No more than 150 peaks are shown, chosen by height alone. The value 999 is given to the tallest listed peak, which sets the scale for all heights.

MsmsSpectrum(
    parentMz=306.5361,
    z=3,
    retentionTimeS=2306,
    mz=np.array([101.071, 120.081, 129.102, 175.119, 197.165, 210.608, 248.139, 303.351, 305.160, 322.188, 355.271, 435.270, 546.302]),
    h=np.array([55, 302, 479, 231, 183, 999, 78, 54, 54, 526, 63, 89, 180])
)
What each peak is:
* 175.119 = y1
* 322.188 = y2
* 435.270 = y3
* 355.271 = b3
* 546.302 = y4-NH3
* 101.071 = Q immonium
* 120.081 = F immonium
Candidates:
1. KILQLFR - confident
Chemical formula: C44H76N12O9; Mass error: +0.7 ppm; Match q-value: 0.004

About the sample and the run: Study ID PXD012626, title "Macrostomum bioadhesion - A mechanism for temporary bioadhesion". Origin (species): Macrostomum lignano. Recorded for this sample: strain: DV1; material: tail tissue; extract: deglycosylated. The protein sample was treated with trypsin for digestion. Instrument: Q Exactive (fragmentation by HCD).